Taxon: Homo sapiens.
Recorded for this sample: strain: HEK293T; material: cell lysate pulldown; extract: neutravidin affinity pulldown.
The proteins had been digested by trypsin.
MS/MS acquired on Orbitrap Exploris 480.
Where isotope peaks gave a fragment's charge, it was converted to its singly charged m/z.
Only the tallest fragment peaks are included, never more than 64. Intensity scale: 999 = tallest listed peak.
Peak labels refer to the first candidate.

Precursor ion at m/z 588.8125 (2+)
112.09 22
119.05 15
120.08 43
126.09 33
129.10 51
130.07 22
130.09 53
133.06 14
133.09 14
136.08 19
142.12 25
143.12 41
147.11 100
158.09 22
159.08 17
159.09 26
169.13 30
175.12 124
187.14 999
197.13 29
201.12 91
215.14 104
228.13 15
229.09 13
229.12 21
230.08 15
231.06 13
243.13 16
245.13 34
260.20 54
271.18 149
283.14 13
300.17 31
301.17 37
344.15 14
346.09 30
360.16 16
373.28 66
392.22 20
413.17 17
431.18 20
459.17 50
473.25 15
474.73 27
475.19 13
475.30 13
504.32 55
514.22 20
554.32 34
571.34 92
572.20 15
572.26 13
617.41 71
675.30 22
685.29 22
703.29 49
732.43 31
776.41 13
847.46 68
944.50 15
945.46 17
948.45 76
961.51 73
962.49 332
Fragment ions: y1 at 147.11; y2 at 260.20; y3 at 373.28; y4 at 504.32; y5 at 617.41; y6 at 732.43; y7 at 847.46; y8 at 962.49; b2 at 215.14; y1-H2O at 129.10; y1-NH3 at 130.09; y8-NH3 at 945.46; b2-H2O at 197.13; a2 at 187.14; internal LN[Deamidated]-CO at 201.12; internal LN[Deamidated] at 229.12; internal N[Deamidated]N[Deamidated] at 231.06; internal IM at 245.13; internal LN[Deamidated]N[Deamidated] at 344.15; internal N[Deamidated]N[Deamidated]D at 346.09; internal DIM at 360.16; internal LN[Deamidated]N[Deamidated]D at 459.17; internal DIML at 473.25
Likeliest peptide: TLN[Deamidated]N[Deamidated]DIMLIK
Estimated probability: 99%
Modifications: deamidation on N3 and deamidation on N4
Formula: C51H89N11O18S
Theoretical neutral mass: 1175.6108 Da
Explained intensity: 64%
Cleavages seen: 8 of 9
Neutral mass: 1175.610 Da